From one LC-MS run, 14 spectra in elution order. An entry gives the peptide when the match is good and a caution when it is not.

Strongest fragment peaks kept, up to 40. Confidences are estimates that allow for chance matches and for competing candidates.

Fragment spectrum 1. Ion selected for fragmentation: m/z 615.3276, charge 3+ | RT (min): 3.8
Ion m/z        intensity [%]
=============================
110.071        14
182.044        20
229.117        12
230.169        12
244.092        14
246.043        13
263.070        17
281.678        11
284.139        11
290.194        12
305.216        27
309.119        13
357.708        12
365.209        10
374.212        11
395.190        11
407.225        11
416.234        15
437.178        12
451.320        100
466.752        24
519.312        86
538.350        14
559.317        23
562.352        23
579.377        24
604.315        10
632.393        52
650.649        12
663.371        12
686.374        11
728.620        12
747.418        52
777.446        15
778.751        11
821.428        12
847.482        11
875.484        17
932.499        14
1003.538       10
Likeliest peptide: [TMTpro]-VDIDQGADM[Oxidation]QK[TMTpro]
Estimated confidence: 99%
Error: -1.8 ppm
Explained intensity: 62%
Cleavages seen: 8 of 10
From protein: Integrin alpha-7 (ITGA7, Q13683)
Protein positions: 106-116
Fragment assignments: 229.117 is internal DI; 244.092 is internal DQ; 263.070 is internal DM[Oxidation]; 281.678 is y2-NH3++; 290.194 is y2++; 305.216 is cleaved tag; 451.320 is y1+; 519.312 is b2+; 562.352 is y2-NH3+; 579.377 is y2+; 632.393 is b3+; 747.418 is b4+; 777.446 is y4-CH4SO+; 847.482 is a5+; 875.484 is b5+; 932.499 is b6+; 1003.538 is b7+

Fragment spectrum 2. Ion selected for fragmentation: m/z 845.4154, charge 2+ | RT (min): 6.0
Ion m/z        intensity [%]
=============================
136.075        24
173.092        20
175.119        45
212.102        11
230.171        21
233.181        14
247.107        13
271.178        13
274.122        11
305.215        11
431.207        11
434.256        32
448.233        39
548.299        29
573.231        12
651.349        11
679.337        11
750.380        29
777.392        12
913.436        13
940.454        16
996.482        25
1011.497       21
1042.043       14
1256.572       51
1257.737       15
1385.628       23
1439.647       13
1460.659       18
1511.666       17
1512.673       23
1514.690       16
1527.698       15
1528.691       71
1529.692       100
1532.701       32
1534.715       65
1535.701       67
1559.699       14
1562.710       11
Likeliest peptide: [TMTpro]-ENMAYTVEC[Carbamidomethyl]LR
Estimated confidence: 99%
Error: -1.4 ppm
Explained intensity: 40%
Cleavages seen: 7 of 10
From protein: Cytochrome b-c1 complex subunit 2, mitochondrial (UQCRC2, P22695)
Protein positions: 117-127
Fragment assignments: 136.075 is imm. Y; 175.119 is y1+; 271.178 is y2-NH3+; 274.122 is internal C[Carbamidomethyl]L; 305.215 is cleaved tag; 431.207 is y3-NH3+; 434.256 is b1+; 448.233 is y3+; 548.299 is b2+; 651.349 is a3+; 679.337 is b3+; 750.380 is b4+; 777.392 is y6+; 913.436 is b5+; 940.454 is y7+; 996.482 is b6-H2O+; 1011.497 is y8+; 1256.572 is y10+

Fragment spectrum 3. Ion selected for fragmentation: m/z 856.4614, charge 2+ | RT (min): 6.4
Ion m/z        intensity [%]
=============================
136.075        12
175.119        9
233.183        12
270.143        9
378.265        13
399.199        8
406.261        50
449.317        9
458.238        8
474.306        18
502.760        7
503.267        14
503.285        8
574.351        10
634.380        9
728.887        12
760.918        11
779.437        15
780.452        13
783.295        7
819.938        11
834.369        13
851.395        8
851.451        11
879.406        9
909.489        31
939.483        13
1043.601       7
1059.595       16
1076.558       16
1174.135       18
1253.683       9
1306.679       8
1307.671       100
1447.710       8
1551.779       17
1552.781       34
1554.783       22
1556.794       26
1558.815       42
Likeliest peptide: [TMTpro]-TPATEEAAYLVSR
Estimated confidence: 90%
Error: -1.8 ppm
Explained intensity: 20%
Cleavages seen: 5 of 12
From protein: 5-phosphohydroxy-L-lysine phospho-lyase (PHYKPL, Q8IUZ5)
Protein positions: 379-391
Fragment assignments: 136.075 is imm. Y; 175.119 is y1+; 378.265 is a1+; 406.261 is b1+; 474.306 is y4+; 574.351 is b3+; 779.437 is y7+; 1306.679 is y12+

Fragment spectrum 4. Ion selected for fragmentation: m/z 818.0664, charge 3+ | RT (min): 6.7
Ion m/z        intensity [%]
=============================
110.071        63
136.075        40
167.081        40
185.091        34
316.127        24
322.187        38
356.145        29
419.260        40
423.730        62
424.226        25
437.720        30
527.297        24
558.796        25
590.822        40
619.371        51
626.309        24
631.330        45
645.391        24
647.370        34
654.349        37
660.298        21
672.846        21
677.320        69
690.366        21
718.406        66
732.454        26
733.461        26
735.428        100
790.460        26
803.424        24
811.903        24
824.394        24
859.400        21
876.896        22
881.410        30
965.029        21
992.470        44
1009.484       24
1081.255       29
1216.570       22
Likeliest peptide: [TMTpro]-GVM[Oxidation]EHLEQQAQGFPEEFR
Estimated confidence: 90%
Error: -1.6 ppm
Explained intensity: 29%
Cleavages seen: 7 of 17
From protein: Spectrin beta chain, erythrocytic (SPTB, P11277)
Protein positions: 797-814
Fragment assignments: 110.071 is imm. H; 322.187 is y2+; 356.145 is internal PEE; 437.720 is b5++; 558.796 is b7++; 660.298 is y5-NH3+; 677.320 is y5+; 824.394 is y6+; 881.410 is y7+; 992.470 is b15-H2O++; 1009.484 is y8+

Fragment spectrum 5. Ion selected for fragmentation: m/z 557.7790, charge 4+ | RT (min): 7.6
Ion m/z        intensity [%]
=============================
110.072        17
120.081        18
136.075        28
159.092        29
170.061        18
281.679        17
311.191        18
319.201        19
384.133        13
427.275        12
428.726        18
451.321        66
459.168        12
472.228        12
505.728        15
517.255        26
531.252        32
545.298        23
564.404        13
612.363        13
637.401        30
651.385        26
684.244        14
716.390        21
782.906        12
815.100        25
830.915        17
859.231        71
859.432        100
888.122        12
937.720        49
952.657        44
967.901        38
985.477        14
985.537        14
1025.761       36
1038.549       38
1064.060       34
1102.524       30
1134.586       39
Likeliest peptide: [TMTpro]-TFSSEEEEANYWK[TMTpro]
Estimated confidence: 90%
Error: -2.7 ppm
Explained intensity: 22%
Cleavages seen: 4 of 12
From protein: Nuclear distribution protein nudE homolog 1 (NDE1, Q9NXR1)
Protein positions: 7-19
Fragment assignments: 120.081 is imm. F; 136.075 is imm. Y; 159.092 is imm. W; 319.201 is y2++; 451.321 is y1+; 459.168 is internal EEEA; 612.363 is a3+; 637.401 is y2+; 985.477 is b6+; 985.537 is y5+

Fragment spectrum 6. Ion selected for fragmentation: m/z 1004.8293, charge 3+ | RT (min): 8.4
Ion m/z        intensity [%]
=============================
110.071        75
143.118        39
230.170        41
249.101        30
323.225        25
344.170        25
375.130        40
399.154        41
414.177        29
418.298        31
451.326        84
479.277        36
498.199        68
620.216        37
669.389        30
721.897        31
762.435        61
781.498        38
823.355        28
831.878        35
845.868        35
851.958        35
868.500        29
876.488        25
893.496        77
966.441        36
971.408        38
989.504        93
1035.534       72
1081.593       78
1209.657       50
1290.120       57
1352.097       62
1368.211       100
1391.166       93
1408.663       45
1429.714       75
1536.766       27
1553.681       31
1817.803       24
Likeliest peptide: [TMTpro]-ELEEQMDMNEHLQGQLNSMK[TMTpro]
Estimated confidence: 90%
Error: +0.4 ppm
Explained intensity: 31%
Cleavages seen: 8 of 19
From protein: Cingulin-like protein 1 (CGNL1, Q0VF96)
Protein positions: 1235-1254
Fragment assignments: 110.071 is imm. H; 375.130 is internal QMD; 451.326 is y1+; 669.389 is y3+; 721.897 is y10-NH3++; 845.868 is b11++; 851.958 is y12++; 966.441 is b13++; 1081.593 is y7+; 1209.657 is y8+; 1290.120 is y19++; 1553.681 is b10+

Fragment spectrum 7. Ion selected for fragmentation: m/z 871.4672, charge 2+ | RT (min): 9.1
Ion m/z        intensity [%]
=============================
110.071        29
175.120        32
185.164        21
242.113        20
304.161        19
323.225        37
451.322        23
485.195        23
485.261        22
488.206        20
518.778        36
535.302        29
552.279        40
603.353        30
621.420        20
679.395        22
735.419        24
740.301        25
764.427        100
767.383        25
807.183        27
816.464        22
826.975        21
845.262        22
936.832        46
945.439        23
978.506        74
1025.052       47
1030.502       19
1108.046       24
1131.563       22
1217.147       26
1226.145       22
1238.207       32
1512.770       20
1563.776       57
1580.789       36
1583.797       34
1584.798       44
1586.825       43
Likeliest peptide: [TMTpro]-ETQSLDVIFTER
Estimated confidence: 90%
Error: -1.2 ppm
Explained intensity: 23%
Cleavages seen: 5 of 11
From protein: Intraflagellar transport protein 74 homolog (IFT74, Q96LB3)
Protein positions: 183-194
Fragment assignments: 175.120 is y1+; 304.161 is y2+; 535.302 is b2+; 552.279 is y4+; 764.427 is y6+; 978.506 is b6+

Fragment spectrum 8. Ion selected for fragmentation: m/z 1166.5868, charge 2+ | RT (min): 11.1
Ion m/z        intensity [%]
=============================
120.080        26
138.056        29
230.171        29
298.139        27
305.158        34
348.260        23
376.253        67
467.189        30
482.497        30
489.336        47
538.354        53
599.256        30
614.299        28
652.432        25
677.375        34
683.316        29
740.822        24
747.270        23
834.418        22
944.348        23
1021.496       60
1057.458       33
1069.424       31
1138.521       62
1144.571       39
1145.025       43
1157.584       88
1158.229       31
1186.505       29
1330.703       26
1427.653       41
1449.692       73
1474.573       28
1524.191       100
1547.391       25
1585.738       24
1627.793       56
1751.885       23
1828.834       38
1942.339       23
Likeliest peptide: [TMTpro]-AITDLSLQETSADEMTFR
Estimated confidence: 90%
Error: +0.1 ppm
Explained intensity: 31%
Cleavages seen: 7 of 17
From protein: Ermin (ERMN, Q8TAM6)
Protein positions: 93-110
Fragment assignments: 120.080 is imm. F; 305.158 is y2-NH3+; 348.260 is a1+; 376.253 is b1+; 489.336 is b2+; 683.316 is y5+; 1057.458 is y9+; 1157.584 is prec-H2O++; 1186.505 is y10+; 1427.653 is y12+; 1627.793 is y14+

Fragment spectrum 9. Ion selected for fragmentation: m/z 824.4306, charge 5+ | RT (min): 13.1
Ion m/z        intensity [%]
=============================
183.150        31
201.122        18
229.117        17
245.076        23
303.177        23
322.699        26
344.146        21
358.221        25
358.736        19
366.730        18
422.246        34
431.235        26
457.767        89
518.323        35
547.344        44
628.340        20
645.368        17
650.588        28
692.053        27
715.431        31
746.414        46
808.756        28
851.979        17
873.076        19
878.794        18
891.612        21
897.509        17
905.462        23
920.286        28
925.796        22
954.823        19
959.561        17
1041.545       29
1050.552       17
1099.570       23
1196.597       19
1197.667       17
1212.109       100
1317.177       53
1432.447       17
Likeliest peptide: [TMTpro]-IEPAQAVDEVEPLPEDYYTRPVNLTEVTTLQQR
Estimated confidence: 90%
Error: -0.3 ppm
Explained intensity: 37%
Cleavages seen: 9 of 32
From protein: Dynactin subunit 4 (DCTN4, Q9UJW0)
Protein positions: 216-248
Fragment assignments: 303.177 is y2+; 344.146 is internal VDE; 431.235 is y3+; 547.344 is b2+; 628.340 is y5-NH3+; 645.368 is y5+; 715.431 is b4+; 746.414 is y6+; 1041.545 is y17++; 1212.109 is y20++; 1317.177 is y22++

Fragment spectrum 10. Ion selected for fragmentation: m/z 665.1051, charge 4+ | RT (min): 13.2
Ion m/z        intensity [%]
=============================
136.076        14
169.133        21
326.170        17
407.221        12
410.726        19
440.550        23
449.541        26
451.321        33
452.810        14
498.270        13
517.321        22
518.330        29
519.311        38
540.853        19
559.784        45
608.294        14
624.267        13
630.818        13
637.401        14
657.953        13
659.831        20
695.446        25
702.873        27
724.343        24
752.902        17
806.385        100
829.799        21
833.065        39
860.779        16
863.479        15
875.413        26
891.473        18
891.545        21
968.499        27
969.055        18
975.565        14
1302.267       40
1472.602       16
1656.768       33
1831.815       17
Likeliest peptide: [TMTpro]-DVDDGLQAAEEVGYPVMIK[TMTpro]
Estimated confidence: 60%
Fragment assignments: 136.076 is imm. Y; 451.321 is y1+; 519.311 is b2+; 695.446 is y3+; 806.385 is b5+

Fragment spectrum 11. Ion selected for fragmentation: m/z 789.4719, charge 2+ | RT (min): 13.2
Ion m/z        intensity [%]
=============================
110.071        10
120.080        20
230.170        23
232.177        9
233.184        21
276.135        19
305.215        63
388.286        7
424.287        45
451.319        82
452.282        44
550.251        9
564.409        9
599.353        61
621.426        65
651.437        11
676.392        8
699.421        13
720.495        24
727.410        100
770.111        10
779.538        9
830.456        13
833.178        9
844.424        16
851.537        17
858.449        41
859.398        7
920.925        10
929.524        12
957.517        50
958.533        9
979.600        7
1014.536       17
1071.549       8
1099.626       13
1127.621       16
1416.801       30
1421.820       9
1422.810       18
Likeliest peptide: [TMTpro]-FFQMVGLK[TMTpro]
Estimated confidence: 99%
Error: -0.3 ppm
Explained intensity: 76%
Cleavages seen: 7 of 7
From protein: Parvalbumin alpha (PVALB, P20472)
Protein positions: 30-37
Fragment assignments: 120.080 is imm. F; 276.135 is internal FQ; 305.215 is cleaved tag; 424.287 is a1+; 451.319 is y1+; 452.282 is b1+; 564.409 is y2+; 599.353 is b2+; 621.426 is y3+; 699.421 is a3+; 720.495 is y4+; 727.410 is b3+; 830.456 is a4+; 851.537 is y5+; 858.449 is b4+; 929.524 is a5+; 957.517 is b5+; 979.600 is y6+; 1014.536 is b6+; 1099.626 is a7+; 1127.621 is b7+

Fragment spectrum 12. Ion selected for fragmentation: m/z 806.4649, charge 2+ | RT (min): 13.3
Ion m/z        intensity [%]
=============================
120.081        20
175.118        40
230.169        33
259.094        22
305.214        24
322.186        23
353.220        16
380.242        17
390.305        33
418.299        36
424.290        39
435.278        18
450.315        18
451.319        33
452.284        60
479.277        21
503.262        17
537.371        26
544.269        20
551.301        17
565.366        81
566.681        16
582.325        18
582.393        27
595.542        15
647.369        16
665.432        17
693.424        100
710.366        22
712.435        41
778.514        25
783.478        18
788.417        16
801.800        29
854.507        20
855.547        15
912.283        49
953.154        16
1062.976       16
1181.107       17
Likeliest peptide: [TMTpro]-FLFAAC[Carbamidomethyl]FK[TMTpro]
Estimated confidence: 99%
Error: +0.8 ppm
Explained intensity: 33%
Cleavages seen: 6 of 7
From protein: Leucine-rich repeat LGI family member 4 (LGI4, Q8N135)
Protein positions: 515-522
Fragment assignments: 120.081 is imm. F; 305.214 is cleaved tag; 424.290 is a1+; 451.319 is y1+; 452.284 is b1+; 537.371 is a2+; 565.366 is b2+; 712.435 is b3+; 783.478 is b4+; 854.507 is b5+

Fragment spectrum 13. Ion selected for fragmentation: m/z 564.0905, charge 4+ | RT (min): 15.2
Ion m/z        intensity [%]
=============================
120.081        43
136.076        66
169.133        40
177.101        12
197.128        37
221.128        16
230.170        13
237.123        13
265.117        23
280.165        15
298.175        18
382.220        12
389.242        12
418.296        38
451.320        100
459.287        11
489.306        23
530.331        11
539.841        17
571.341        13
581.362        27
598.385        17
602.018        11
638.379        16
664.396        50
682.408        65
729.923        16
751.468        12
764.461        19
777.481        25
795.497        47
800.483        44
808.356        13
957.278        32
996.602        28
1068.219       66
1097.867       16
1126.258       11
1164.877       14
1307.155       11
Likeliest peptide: [TMTpro]-LYTLVTYVPVTTFK[TMTpro]
Estimated confidence: 99%
Error: +0.5 ppm
Explained intensity: 66%
Cleavages seen: 8 of 13
From protein: Large ribosomal subunit protein eL31 (RPL31, P62899)
Protein positions: 102-115
Fragment assignments: 120.081 is imm. F; 136.076 is imm. Y; 169.133 is internal VP-CO; 197.128 is internal VP; 237.123 is internal YT-CO; 265.117 is internal YT; 280.165 is internal PVT-H2O; 298.175 is internal PVT; 418.296 is b1+; 451.320 is y1+; 581.362 is b2+; 598.385 is y2+; 664.396 is b3-H2O+; 682.408 is b3+; 729.923 is y10++; 777.481 is b4-H2O+; 795.497 is b4+; 800.483 is y4+; 996.602 is y6+

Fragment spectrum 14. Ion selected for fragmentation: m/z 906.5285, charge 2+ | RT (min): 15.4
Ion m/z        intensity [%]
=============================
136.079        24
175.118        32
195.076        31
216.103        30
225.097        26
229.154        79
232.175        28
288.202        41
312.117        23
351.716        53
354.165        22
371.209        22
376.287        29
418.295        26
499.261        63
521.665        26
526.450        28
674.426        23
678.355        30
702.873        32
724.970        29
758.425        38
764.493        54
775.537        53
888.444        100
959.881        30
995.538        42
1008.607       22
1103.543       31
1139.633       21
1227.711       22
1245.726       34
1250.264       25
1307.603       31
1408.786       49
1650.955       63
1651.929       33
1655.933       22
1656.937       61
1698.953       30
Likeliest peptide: [TMTpro]-VYSLIQSLTSQIR
Estimated confidence: 90%
Error: -2.9 ppm
Explained intensity: 17%
Cleavages seen: 5 of 12
From protein: Inositol hexakisphosphate and diphosphoinositol-pentakisphosphate kinase 2 (PPIP5K2, O43314)
Protein positions: 666-678
Fragment assignments: 136.079 is imm. Y; 175.118 is y1+; 288.202 is y2+; 376.287 is a1+; 1008.607 is b6+; 1227.711 is y11-H2O+; 1245.726 is y11+; 1408.786 is y12+

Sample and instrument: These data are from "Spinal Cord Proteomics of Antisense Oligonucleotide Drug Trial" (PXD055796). The sample material stems from Homo sapiens. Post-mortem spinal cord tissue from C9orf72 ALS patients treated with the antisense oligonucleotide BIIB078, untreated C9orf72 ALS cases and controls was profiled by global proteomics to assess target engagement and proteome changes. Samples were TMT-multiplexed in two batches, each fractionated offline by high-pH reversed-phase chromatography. The sample: run type: fraction series; material: spinal cord tissue; extract: high-pH reversed-phase peptide fraction; fraction: 60. enzyme=trypsin. These are HCD spectra acquired on Orbitrap Astral.